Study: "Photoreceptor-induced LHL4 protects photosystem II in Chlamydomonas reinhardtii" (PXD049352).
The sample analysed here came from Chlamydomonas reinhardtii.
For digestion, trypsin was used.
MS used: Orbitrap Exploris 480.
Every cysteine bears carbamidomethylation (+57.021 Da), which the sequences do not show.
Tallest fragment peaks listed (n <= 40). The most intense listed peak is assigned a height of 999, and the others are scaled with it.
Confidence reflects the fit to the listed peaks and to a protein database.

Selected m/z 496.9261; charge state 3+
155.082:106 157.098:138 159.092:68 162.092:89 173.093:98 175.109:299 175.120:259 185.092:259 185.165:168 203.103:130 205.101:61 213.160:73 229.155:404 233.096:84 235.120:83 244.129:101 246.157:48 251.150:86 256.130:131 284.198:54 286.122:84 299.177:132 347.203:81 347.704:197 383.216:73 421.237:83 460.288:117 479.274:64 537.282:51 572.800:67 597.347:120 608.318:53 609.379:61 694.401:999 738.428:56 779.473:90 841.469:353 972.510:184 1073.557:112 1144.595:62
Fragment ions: 175.120 (y1 +R) | 246.157 (y2 +A) | 347.203 (y3 +T) | 460.288 (y4 +L) | 597.347 (y5 +H) | 299.177 (y5(2+)) | 694.401 (y6 +P) | 347.704 (y6(2+)) | 841.469 (y7 +F) | 421.237 (y7(2+)) | 972.510 (y8 +M) | 1073.557 (y9 +T) | 537.282 (y9(2+)) | 1144.595 (y10 +A) | 572.800 (y10(2+)) | 608.318 (y11(2+) +A) | 203.103 (b2 +TT) | 185.092 (b2-H2O) | 256.130 (b3-H2O) | 175.109 (a2) | 155.082 (internal TA-H2O) | 173.093 (internal TA) | 205.101 (internal TM-CO) | 233.096 (internal TM) | 235.120 (internal PH) | 244.129 (internal TAA) | 251.150 (internal HL)
Call: TTAAATMFPHLTAR - confident, 99%
Mods: none | Theoretical neutral mass: 1487.7555 Da | Mass error: +0.7 ppm | Share of listed intensity explained: 75% | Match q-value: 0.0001 | Protein match: Uncharacterized protein (CHLRE_13g573900v5, A8HSY0) | Residues: 268-281